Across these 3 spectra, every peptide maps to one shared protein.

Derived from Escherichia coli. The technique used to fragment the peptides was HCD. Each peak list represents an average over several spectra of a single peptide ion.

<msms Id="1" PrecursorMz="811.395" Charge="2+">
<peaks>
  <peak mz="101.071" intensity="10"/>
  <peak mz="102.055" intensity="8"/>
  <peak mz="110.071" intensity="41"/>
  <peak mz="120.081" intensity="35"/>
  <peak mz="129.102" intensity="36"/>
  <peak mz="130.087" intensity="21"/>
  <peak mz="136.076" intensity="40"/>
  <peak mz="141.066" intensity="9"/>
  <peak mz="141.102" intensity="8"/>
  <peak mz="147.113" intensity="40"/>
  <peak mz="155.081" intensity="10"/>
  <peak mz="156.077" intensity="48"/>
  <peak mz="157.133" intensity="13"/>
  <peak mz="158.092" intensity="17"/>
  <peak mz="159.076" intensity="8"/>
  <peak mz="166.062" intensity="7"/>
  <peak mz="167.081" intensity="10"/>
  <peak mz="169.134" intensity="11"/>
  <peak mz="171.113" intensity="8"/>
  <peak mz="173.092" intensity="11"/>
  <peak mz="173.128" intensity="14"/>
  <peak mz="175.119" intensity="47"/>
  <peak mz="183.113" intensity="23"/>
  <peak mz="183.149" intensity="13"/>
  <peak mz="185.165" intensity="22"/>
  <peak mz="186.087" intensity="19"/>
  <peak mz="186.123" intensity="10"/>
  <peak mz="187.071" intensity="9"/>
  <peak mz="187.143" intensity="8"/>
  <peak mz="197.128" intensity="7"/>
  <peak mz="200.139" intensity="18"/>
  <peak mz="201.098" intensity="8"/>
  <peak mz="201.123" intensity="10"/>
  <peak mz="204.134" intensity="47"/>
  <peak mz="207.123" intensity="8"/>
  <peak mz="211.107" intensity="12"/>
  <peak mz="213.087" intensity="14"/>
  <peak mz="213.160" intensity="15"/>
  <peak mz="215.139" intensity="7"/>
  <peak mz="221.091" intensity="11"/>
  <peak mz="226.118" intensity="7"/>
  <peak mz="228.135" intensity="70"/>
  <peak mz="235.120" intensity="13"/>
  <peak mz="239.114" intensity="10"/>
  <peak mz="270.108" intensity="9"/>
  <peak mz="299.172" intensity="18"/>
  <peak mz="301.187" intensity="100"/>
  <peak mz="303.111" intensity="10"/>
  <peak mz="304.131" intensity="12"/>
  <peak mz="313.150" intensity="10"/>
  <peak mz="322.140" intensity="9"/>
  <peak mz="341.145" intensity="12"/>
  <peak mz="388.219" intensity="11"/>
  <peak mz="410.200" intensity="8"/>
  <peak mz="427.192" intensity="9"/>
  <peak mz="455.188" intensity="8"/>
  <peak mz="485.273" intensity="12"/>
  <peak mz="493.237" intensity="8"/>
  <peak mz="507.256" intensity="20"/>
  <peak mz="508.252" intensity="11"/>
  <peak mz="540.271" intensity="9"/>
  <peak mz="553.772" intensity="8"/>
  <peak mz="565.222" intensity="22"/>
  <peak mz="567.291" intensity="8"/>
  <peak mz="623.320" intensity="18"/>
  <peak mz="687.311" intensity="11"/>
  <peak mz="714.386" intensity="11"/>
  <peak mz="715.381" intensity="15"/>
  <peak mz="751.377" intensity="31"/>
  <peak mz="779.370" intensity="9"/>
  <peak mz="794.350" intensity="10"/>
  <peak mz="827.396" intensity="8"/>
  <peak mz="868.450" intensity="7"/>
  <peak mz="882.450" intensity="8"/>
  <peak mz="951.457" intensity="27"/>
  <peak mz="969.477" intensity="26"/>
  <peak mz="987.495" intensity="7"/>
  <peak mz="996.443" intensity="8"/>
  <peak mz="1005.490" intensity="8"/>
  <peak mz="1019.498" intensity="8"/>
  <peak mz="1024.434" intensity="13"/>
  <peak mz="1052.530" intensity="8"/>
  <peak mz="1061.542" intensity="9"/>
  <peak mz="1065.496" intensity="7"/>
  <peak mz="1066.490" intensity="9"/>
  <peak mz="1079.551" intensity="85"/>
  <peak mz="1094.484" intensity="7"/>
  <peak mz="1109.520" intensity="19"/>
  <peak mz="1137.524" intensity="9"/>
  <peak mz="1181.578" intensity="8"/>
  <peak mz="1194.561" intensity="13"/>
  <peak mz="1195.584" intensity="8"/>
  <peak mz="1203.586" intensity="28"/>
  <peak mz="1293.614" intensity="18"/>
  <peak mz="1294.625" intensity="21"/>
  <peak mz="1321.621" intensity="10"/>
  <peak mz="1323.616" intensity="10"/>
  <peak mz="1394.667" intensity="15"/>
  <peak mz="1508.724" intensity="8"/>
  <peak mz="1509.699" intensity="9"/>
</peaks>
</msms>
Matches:
- INAEDPNTFLPSPGK and a sodium ion in place of a proton (+21.982 Da), position not fixed by the fragments: near certain, 99%
Peak identities:
102.055	imm(E)
120.081	imm(F)
129.102	y1-H2O
130.087	y1-NH3
147.113	y1
186.123	y2-H2O
200.139	a2
204.134	y2
211.107	b2-NH3
228.135	b2
299.172	b3
301.187	y3
313.150	int PNT
388.219	y4
410.200	b4-H2O
485.273	y5
565.222	b5
996.443	a9
1024.434	b9
1109.520	a10
1137.524	b10
1194.561	y11
1195.584	y11 iso1
1293.614	a12
1294.625	a12 iso1
1321.621	b12
1323.616	y12
1394.667	y13

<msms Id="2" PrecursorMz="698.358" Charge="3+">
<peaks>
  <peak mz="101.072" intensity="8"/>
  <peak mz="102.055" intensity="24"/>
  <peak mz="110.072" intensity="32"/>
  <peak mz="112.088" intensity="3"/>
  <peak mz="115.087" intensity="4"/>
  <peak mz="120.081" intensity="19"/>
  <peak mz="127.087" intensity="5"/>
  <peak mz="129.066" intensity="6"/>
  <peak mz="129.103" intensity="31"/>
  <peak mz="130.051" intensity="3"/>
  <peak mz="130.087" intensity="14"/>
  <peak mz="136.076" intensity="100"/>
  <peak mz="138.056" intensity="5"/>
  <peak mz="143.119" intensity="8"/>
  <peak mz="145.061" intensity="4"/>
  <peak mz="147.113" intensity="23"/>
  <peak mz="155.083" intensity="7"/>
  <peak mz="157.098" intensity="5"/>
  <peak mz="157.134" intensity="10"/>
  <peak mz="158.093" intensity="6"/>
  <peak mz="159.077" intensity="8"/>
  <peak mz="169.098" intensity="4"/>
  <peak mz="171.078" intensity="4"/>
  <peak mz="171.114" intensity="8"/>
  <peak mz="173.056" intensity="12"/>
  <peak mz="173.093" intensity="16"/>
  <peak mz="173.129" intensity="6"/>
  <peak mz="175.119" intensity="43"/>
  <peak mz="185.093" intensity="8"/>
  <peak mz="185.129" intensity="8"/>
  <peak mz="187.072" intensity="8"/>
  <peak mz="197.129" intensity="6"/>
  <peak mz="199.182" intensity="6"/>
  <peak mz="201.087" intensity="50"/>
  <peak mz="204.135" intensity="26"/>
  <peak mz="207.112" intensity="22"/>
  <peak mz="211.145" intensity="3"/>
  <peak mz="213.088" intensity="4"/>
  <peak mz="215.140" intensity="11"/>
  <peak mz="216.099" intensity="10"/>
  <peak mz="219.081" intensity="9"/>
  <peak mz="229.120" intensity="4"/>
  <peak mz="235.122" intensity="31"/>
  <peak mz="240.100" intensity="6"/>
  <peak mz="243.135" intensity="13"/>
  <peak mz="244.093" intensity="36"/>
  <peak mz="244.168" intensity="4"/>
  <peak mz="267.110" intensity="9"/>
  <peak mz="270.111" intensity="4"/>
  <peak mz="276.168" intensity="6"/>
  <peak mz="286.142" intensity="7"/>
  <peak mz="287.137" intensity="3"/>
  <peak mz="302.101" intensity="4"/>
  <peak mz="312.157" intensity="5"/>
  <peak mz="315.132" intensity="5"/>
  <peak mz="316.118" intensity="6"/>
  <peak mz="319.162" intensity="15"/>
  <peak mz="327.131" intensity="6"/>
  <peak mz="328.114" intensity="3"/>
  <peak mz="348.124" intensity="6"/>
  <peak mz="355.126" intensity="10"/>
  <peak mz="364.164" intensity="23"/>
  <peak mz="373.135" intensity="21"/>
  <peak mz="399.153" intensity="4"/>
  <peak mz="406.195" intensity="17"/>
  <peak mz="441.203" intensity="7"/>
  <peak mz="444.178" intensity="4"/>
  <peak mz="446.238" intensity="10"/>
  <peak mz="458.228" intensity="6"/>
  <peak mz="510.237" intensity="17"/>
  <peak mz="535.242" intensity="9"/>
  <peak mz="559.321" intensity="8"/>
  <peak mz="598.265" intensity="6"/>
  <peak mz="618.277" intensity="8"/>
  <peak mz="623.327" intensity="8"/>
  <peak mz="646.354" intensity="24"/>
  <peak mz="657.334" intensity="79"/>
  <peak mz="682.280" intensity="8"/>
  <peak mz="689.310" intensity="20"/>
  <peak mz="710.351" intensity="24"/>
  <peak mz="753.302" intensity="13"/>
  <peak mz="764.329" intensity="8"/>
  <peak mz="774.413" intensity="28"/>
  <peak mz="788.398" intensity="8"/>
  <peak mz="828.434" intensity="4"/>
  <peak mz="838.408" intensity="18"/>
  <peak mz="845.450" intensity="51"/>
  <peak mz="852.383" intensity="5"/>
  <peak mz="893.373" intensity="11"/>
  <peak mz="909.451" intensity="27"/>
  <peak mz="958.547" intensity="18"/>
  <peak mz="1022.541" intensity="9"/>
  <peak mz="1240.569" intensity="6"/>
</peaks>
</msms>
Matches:
- GMRVVRGDAELAQSISM[Oxidation]TR: near certain, 99%
Peak identities:
101.072	imm(Q)
102.055	imm(E)
112.088	imm(R-NH3)
158.093	y1-NH3
173.093	b3++
175.119	y1
276.168	y2
312.157	y5++
446.238	y8-H2O++
510.237	y4
559.321	y5-CH4SO
623.327	y5
646.354	y6-CH4SO
689.310	y13-NH3++
710.351	y6
774.413	y7-CH4SO
838.408	y7
845.450	y8-CH4SO
909.451	y8
958.547	y9-CH4SO
1022.541	y9

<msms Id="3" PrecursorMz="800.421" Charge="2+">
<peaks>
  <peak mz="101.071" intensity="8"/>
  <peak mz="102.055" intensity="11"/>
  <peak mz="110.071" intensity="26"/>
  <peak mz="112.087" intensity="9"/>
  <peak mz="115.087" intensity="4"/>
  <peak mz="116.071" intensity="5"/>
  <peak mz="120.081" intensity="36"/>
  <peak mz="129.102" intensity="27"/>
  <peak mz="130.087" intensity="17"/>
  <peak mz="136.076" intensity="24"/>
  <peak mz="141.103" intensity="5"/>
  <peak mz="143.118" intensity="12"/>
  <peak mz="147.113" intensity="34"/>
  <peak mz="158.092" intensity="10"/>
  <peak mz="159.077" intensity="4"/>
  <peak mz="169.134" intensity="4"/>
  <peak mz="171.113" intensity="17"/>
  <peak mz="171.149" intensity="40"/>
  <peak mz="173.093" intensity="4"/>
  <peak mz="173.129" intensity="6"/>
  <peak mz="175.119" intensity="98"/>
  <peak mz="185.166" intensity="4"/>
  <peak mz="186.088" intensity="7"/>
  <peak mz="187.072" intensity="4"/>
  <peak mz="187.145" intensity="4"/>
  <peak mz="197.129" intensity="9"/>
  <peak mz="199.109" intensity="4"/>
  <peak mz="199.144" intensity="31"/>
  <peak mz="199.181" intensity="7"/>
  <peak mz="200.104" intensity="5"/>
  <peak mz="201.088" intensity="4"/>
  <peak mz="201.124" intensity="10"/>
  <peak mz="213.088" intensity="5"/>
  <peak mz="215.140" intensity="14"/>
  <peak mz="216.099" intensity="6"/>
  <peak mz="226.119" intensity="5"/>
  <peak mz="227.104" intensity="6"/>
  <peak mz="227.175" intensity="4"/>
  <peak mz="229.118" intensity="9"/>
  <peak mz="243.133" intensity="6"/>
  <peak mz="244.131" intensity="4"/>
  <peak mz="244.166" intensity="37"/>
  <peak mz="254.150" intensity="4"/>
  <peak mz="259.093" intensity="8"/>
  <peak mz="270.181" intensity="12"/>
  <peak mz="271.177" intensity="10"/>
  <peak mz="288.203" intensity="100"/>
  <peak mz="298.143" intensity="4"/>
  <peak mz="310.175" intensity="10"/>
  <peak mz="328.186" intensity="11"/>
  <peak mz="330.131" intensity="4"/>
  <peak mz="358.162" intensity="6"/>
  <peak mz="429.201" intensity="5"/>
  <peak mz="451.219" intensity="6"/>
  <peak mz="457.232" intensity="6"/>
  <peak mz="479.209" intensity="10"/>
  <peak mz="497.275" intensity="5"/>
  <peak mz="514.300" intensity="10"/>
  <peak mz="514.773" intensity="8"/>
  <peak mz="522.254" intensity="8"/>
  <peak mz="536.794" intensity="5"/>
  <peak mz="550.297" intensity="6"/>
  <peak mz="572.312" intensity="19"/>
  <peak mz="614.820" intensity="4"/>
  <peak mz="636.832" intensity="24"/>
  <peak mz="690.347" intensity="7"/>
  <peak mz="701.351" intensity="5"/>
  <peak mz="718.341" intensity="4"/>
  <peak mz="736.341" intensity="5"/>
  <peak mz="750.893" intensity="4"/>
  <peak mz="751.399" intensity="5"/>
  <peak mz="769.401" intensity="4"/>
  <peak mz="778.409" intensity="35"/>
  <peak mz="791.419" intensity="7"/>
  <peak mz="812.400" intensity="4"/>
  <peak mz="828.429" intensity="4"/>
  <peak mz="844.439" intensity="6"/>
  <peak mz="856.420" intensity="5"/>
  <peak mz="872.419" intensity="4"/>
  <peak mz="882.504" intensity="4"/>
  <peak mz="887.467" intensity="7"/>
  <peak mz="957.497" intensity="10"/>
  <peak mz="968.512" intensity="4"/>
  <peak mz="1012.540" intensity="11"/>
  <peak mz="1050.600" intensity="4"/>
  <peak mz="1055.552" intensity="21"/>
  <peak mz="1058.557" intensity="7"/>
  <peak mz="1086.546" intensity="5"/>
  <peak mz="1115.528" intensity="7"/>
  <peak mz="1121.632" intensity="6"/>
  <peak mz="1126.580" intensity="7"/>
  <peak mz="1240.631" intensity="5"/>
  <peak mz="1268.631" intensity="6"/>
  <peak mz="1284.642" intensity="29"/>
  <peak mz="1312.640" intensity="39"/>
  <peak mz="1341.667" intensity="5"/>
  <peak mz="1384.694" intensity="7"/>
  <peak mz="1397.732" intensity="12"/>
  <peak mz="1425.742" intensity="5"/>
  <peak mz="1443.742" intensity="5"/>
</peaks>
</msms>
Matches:
- VVEEAPAPGITPELR + a sodium ion in place of a proton (+21.982 Da) (site open): near certain, 99%
Peak identities:
102.055	imm(E)
112.087	imm(R-NH3)
158.092	y1-NH3
171.149	a2
175.119	y1
199.144	b2
226.119	int APG
271.177	y2-NH3
288.203	y2
310.175	b3-H2O
328.186	b3
451.219	a4
479.209	b4
497.275	y4-NH3
514.300	y4
636.832	y12++
690.347	a7
701.351	y13++
718.341	b7
750.893	y14++
751.399	y14++ iso1
791.419	precursor-H2O++
872.419	b9
882.504	y8
1050.600	y10
1058.557	a11
1086.546	b11
1121.632	y11
1284.642	a13
1312.640	b13

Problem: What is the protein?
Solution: Biotin carboxylase (accC, P24182).

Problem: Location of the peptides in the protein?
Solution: GMRVVRGDAELAQSISMTR (168-186), VVEEAPAPGITPELR (239-253), INAEDPNTFLPSPGK (339-353).

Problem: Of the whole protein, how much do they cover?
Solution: Together they cover 49 out of 449 residues (11%).